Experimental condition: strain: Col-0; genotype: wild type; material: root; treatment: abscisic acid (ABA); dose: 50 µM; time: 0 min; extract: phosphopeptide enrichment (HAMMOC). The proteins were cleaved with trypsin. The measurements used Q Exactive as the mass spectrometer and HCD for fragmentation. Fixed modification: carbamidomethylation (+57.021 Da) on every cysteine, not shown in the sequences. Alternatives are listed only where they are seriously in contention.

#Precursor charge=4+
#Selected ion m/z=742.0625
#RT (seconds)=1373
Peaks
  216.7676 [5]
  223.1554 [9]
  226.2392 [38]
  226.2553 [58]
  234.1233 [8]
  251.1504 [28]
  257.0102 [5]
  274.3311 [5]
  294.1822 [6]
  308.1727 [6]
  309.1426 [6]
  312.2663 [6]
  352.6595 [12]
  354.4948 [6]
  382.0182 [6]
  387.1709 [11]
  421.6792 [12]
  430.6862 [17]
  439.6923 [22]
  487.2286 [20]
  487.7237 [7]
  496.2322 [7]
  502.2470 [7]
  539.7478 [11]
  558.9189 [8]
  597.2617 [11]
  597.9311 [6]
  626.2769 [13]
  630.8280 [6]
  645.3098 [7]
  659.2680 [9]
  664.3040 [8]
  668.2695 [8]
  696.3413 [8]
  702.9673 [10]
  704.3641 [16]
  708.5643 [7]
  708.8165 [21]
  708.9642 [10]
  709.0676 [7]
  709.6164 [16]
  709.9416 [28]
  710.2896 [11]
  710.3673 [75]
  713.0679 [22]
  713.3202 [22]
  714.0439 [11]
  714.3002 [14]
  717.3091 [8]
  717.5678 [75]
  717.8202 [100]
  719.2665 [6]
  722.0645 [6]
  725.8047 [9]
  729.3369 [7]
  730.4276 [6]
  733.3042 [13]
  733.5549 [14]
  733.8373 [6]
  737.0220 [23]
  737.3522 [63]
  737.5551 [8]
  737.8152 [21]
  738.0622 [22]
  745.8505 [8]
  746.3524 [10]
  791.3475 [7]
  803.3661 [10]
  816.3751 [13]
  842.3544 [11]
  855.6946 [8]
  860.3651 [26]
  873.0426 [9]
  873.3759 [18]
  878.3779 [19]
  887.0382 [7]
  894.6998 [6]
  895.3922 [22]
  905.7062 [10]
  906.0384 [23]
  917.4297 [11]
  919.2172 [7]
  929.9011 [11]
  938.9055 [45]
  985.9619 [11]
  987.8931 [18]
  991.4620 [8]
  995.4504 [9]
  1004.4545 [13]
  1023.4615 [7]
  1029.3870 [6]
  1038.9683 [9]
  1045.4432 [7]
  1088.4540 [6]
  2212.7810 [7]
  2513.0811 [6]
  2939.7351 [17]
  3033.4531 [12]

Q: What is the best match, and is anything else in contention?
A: IHGHGDSSSLSDS(+79.97)DDDKKSTSSSSSSFK
Probability correct: 99%

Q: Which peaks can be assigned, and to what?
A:
  294.1822 y2
  729.3369 y7
  816.3751 y8
  917.4297 y9
  1004.4545 y10
  630.8280 y12^2+
  745.8505 y14^2+
  803.3661 y15^2+
  987.8931 y18^2+
  905.7062 y26^3+
  251.1504 b2
  308.1727 b3
  502.2470 b5
  309.1426 b6^2+
  352.6595 b7^2+
  791.3475 b8
  878.3779 b9
  439.6923 b9^2+
  991.4620 b10
  496.2322 b10^2+
  539.7478 b11^2+
  597.2617 b12^2+
  737.3522 y14-NH3^2+
  895.3922 y17-H3PO4^2+
  938.9055 y18-H3PO4^2+
  995.4504 y19-H3PO4^2+
  1038.9683 y20-H3PO4^2+
  387.1709 b8-H2O^2+
  860.3651 b9-H2O
  430.6862 b9-H2O^2+
  487.2286 b10-H2O^2+
  223.1554 a2
  717.5678 parent-H3PO4^4+
  737.5551 parent-H2O^4+
  737.8152 parent-NH3^4+
  717.8202 parent-H3PO4^4+ isotope
  738.0622 parent-NH3^4+ isotope
  746.3524 y14^2+ isotope
  906.0384 y26^3+ isotope

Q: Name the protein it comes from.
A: Reticulon-like protein B4 (RTNLB4, Q9FFS0), residues 19 to 46; it is shared, with other genes numbering 1.

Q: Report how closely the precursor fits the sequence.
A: Theoretical m/z = 742.0637, thus error = -1.7 ppm.